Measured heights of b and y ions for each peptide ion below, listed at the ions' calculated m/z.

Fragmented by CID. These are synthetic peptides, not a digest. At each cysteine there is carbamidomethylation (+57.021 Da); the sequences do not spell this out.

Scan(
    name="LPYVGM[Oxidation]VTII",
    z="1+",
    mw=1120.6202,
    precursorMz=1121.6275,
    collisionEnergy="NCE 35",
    peak_list=[(445.302, 3, "y4"), (473.276, 1, "b4"), (530.297, 6, "b5"), (649.359, 11, "y6"), (677.333, 21, "b6"), (748.427, 40, "y7"), (776.401, 61, "b7"), (877.449, 33, "b8"), (911.491, 9, "y8"), (990.533, 100, "b9"), (1008.543, 28, "y9")]
)

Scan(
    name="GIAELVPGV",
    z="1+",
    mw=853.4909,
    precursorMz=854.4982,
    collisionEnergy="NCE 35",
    peak_list=[(371.229, 3, "y4"), (484.277, 7, "b5"), (583.345, 100, "b6"), (680.398, 1, "b7"), (737.419, 3, "b8")]
)

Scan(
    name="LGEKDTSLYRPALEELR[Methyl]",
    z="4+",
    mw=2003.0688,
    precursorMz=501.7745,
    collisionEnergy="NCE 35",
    peak_list=[(171.113, 2, "b2"), (189.135, 4, "y1"), (280.656, 2, "y4²⁺"), (300.155, 2, "b3"), (302.219, 10, "y2"), (322.666, 2, "b6²⁺"), (337.198, 1, "y5²⁺"), (366.182, 6, "b7²⁺"), (387.552, 3, "y9³⁺"), (421.243, 1, "y7²⁺"), (422.724, 13, "b8²⁺"), (425.247, 15, "y10³⁺"), (428.250, 2, "b4"), (431.261, 21, "y3"), (444.570, 4, "b12³⁺"), (454.258, 3, "y11³⁺"), (482.265, 6, "b13³⁺"), (487.940, 4, "y12³⁺"), (525.279, 8, "b14³⁺"), (526.282, 1, "y13³⁺"), (543.277, 1, "b5"), (560.304, 15, "y4"), (568.981, 2, "y14³⁺"), (580.825, 100, "y9²⁺"), (582.306, 12, "b10²⁺"), (605.988, 3, "b16³⁺"), (611.995, 16, "y15³⁺"), (630.833, 19, "b11²⁺"), (637.367, 43, "y10²⁺"), (644.325, 4, "b6"), (666.351, 36, "b12²⁺"), (680.883, 7, "y11²⁺"), (722.893, 33, "b13²⁺"), (731.357, 16, "b7"), (787.415, 9, "b14²⁺"), (788.920, 1, "y13²⁺"), (844.441, 3, "b8"), (851.936, 1, "b15²⁺")]
)

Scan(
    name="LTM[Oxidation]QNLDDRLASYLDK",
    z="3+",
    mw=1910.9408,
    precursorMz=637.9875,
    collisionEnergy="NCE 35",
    peak_list=[(215.139, 4, "b2"), (262.140, 1, "y2"), (483.274, 7, "y8²⁺"), (490.233, 2, "b4"), (538.287, 2, "y4"), (540.788, 74, "y9²⁺"), (552.261, 2, "b9²⁺"), (598.301, 14, "y10²⁺"), (604.276, 24, "b5"), (608.803, 3, "b10²⁺"), (625.319, 6, "y5"), (654.843, 9, "y11²⁺"), (696.356, 5, "y6"), (711.865, 22, "y12²⁺"), (717.360, 2, "b6"), (769.369, 1, "b13²⁺"), (775.894, 40, "y13²⁺"), (809.440, 2, "y7"), (825.911, 1, "b14²⁺"), (832.387, 13, "b7"), (849.412, 100, "y14²⁺"), (883.425, 4, "b15²⁺"), (899.936, 17, "y15²⁺"), (965.541, 1, "y8")]
)

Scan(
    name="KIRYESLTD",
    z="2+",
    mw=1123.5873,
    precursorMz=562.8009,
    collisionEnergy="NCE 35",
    peak_list=[(235.092, 16, "y2"), (345.700, 2, "b5²⁺"), (389.216, 10, "b6²⁺"), (398.287, 5, "b3"), (435.209, 1, "y4"), (445.758, 25, "b7²⁺"), (496.282, 100, "b8²⁺"), (690.393, 17, "b5"), (727.314, 2, "y6"), (777.425, 5, "b6"), (883.416, 6, "y7"), (890.509, 39, "b7"), (991.557, 3, "b8"), (996.500, 9, "y8")]
)

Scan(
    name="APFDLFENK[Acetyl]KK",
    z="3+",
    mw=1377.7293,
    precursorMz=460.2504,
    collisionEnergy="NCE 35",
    peak_list=[(169.097, 4, "b2"), (280.182, 3, "y4²⁺"), (418.237, 3, "y6²⁺"), (431.193, 2, "b4"), (474.779, 14, "y7²⁺"), (532.293, 21, "y8²⁺"), (559.356, 2, "y4"), (605.827, 100, "y9²⁺"), (654.353, 42, "y10²⁺"), (688.399, 1, "y5")]
)

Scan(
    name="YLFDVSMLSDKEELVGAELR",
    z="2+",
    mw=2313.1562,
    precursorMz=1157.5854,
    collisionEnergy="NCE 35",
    peak_list=[(417.246, 5, "y3"), (424.223, 3, "b3"), (488.283, 7, "y4"), (539.250, 9, "b4"), (545.304, 41, "y5"), (572.322, 3, "y10²⁺"), (629.836, 3, "y11²⁺"), (638.318, 7, "b5"), (644.373, 17, "y6"), (673.352, 3, "y12²⁺"), (725.350, 4, "b6"), (757.457, 30, "y7"), (779.361, 3, "b13²⁺"), (795.414, 3, "y14²⁺"), (835.903, 3, "b14²⁺"), (838.930, 14, "y15²⁺"), (856.391, 7, "b7"), (885.437, 4, "b15²⁺"), (886.499, 37, "y8"), (888.464, 51, "y16²⁺"), (945.977, 20, "y17²⁺"), (949.466, 7, "b17²⁺"), (969.475, 17, "b8"), (1013.988, 30, "b18²⁺"), (1015.542, 42, "y9"), (1019.512, 45, "y18²⁺"), (1056.507, 8, "b9"), (1070.530, 5, "b19²⁺"), (1076.054, 7, "y19²⁺"), (1143.637, 71, "y10"), (1171.534, 5, "b10"), (1258.664, 38, "y11"), (1299.629, 4, "b11"), (1345.696, 100, "y12"), (1428.672, 8, "b12"), (1458.780, 55, "y13"), (1557.714, 22, "b13"), (1589.820, 25, "y14"), (1670.798, 11, "b14"), (1676.852, 57, "y15"), (1769.867, 18, "b15"), (1775.921, 11, "y16"), (1890.948, 5, "y17"), (1897.925, 7, "b17")]
)

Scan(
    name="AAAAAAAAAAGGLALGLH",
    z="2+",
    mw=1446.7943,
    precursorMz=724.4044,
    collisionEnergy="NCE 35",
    peak_list=[(269.161, 4, "y2"), (285.156, 2, "b4"), (326.182, 45, "y3"), (356.193, 3, "b5"), (427.230, 10, "b6"), (439.266, 39, "y4"), (440.256, 10, "y10²⁺"), (498.267, 18, "b7"), (510.303, 44, "y5"), (511.293, 13, "y12²⁺"), (546.812, 2, "y13²⁺"), (569.304, 32, "b8"), (582.330, 6, "y14²⁺"), (617.849, 4, "y15²⁺"), (623.388, 19, "y6"), (640.341, 50, "b9"), (653.367, 8, "y16²⁺"), (680.409, 68, "y7"), (688.886, 12, "y17²⁺"), (711.378, 68, "b10"), (737.430, 100, "y8"), (768.400, 56, "b11"), (808.468, 49, "y9"), (825.421, 22, "b12"), (879.505, 35, "y10"), (938.505, 48, "b13"), (950.542, 21, "y11"), (1009.543, 56, "b14"), (1021.579, 11, "y12"), (1092.616, 4, "y13"), (1122.627, 66, "b15"), (1163.653, 3, "y14"), (1179.648, 9, "b16"), (1292.732, 15, "b17")]
)

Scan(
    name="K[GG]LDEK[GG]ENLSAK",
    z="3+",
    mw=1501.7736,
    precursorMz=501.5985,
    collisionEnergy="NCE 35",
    peak_list=[(147.113, 4, "y1"), (218.150, 11, "y2"), (266.658, 2, "y5²⁺"), (300.653, 1, "b4²⁺"), (305.182, 56, "y3"), (331.179, 1, "y6²⁺"), (356.229, 38, "b2"), (418.266, 35, "y4"), (421.722, 56, "b5²⁺"), (452.248, 80, "y7²⁺"), (471.256, 72, "b3"), (486.243, 48, "b6²⁺"), (516.770, 37, "y8²⁺"), (532.309, 83, "y5"), (543.265, 24, "b7²⁺"), (574.283, 57, "y9²⁺"), (599.807, 27, "b8²⁺"), (600.299, 43, "b4"), (630.825, 15, "y10²⁺"), (643.323, 22, "b9²⁺"), (661.352, 100, "y6"), (678.841, 15, "b10²⁺"), (842.437, 4, "b5"), (903.489, 2, "y7"), (971.479, 3, "b6")]
)

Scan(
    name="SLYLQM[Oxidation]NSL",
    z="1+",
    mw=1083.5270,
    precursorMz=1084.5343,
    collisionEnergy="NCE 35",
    peak_list=[(364.187, 5, "b3"), (477.271, 11, "b4"), (480.212, 20, "y4"), (605.329, 13, "b5"), (608.271, 42, "y5"), (721.355, 52, "y6"), (752.365, 32, "b6"), (866.408, 41, "b7"), (884.418, 71, "y7"), (953.440, 100, "b8"), (997.502, 2, "y8")]
)

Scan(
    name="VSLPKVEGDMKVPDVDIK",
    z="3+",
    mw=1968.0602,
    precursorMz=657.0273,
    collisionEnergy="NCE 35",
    peak_list=[(260.197, 26, "y2"), (393.224, 2, "y7²⁺"), (457.271, 3, "y8²⁺"), (474.292, 15, "y4"), (522.792, 28, "y9²⁺"), (525.340, 2, "b5"), (589.319, 3, "y5"), (592.821, 4, "b11²⁺"), (608.816, 7, "y11²⁺"), (624.408, 9, "b6"), (642.355, 14, "b12²⁺"), (673.337, 2, "y12²⁺"), (686.372, 48, "y6"), (690.881, 2, "b13²⁺"), (722.871, 3, "y13²⁺"), (748.395, 23, "b14²⁺"), (753.451, 6, "b7"), (785.440, 28, "y7"), (786.919, 13, "y14²⁺"), (797.929, 2, "b15²⁺"), (810.472, 1, "b8"), (835.445, 55, "y15²⁺"), (855.443, 100, "b16²⁺"), (891.987, 4, "y16²⁺"), (911.985, 11, "b17²⁺"), (913.535, 8, "y8"), (925.499, 36, "b9"), (935.503, 8, "y17²⁺"), (1056.539, 8, "b10"), (1184.634, 4, "b11"), (1283.703, 4, "b12")]
)

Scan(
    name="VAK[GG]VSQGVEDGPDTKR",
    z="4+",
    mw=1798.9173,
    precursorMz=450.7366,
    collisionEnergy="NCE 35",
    peak_list=[(171.113, 6, "b2"), (175.119, 1, "y1"), (202.634, 4, "y3²⁺"), (256.663, 2, "b4²⁺"), (300.179, 4, "b5²⁺"), (303.214, 1, "y2"), (308.674, 5, "y5²⁺"), (337.185, 29, "y6²⁺"), (339.505, 5, "y9³⁺"), (358.512, 4, "y10³⁺"), (364.208, 10, "b6²⁺"), (392.719, 3, "b7²⁺"), (394.698, 8, "y7²⁺"), (401.198, 9, "y11³⁺"), (404.262, 5, "y3"), (413.251, 8, "b3"), (430.209, 16, "y12³⁺"), (442.253, 16, "b8²⁺"), (459.220, 29, "y8²⁺"), (463.232, 5, "y13³⁺"), (506.775, 1, "b9²⁺"), (508.754, 11, "y9²⁺"), (512.319, 10, "b4"), (519.289, 2, "y4"), (537.265, 71, "y10²⁺"), (543.945, 100, "y14³⁺"), (564.288, 4, "b10²⁺"), (567.624, 35, "y15³⁺"), (592.799, 7, "b11²⁺"), (599.351, 4, "b5"), (601.294, 11, "y11²⁺"), (616.341, 2, "y5"), (644.810, 8, "y12²⁺"), (673.363, 2, "y6"), (694.344, 1, "y13²⁺"), (698.839, 2, "b13²⁺"), (727.410, 2, "b6"), (784.431, 3, "b7")]
)